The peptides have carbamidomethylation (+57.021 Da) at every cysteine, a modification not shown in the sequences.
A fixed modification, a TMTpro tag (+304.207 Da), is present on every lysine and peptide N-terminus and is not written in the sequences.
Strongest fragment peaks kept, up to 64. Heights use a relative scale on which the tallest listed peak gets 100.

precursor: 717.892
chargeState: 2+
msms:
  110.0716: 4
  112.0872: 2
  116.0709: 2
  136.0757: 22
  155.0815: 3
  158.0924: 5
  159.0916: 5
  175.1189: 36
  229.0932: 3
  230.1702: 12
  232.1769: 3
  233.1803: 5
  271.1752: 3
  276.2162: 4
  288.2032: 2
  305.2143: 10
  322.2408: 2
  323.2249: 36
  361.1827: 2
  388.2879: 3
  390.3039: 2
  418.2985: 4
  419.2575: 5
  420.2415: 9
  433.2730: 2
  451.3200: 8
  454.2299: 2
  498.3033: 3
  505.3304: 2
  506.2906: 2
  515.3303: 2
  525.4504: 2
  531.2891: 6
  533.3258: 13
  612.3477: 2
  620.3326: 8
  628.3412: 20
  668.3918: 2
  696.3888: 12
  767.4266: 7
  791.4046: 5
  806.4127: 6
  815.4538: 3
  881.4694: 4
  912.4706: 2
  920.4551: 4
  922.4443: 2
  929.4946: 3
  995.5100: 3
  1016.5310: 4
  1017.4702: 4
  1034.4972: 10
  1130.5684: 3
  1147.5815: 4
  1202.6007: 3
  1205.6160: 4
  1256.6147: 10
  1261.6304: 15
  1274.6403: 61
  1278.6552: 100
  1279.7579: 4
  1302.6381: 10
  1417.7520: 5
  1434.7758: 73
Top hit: NSNWNNLIR - 99%
Chemical formula: C56[13C]7H100N18[15N]2O18
Backbone bonds with an ion: 8 of 8
Protein match: Coiled-coil domain-containing protein 134 (CCDC134, A0A9F2R3Y6)
Protein positions: 133-141
Protein's organism: Python bivittatus
Observed mass: 1433.769 Da
Residues the ladder does not order: none
Peak labels: 112.09 -> imm R-NH3, 158.09 -> y1-NH3, 159.09 -> imm W, 175.12 -> y1, 271.18 -> y2-NH3, 288.20 -> y2, 305.21 -> whole tag, 419.26 -> b1, 498.30 -> y4-NH3, 506.29 -> b2, 515.33 -> y4, 612.35 -> y5-NH3, 620.33 -> b3, 806.41 -> b4, 815.45 -> y6, 912.47 -> y7-NH3, 920.46 -> b5, 929.49 -> y7, 1016.53 -> y8, 1017.47 -> b6-NH3, 1034.50 -> b6, 1147.58 -> b7, 1434.78 -> p

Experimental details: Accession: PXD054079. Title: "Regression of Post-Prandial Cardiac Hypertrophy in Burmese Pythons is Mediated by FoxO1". This one is from Python bivittatus. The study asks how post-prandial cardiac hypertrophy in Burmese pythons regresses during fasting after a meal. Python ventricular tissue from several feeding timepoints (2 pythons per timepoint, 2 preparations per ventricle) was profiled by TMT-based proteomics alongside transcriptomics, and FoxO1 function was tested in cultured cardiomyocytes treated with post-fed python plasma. Recorded for this sample: material: heart ventricle tissue; mixed: pooled feeding timepoints (TMT multiplex). Protease used: trypsin. Run on Q Exactive HF-X. Fragment m/z values are singly charged equivalents where a charge could be assigned, and as recorded otherwise.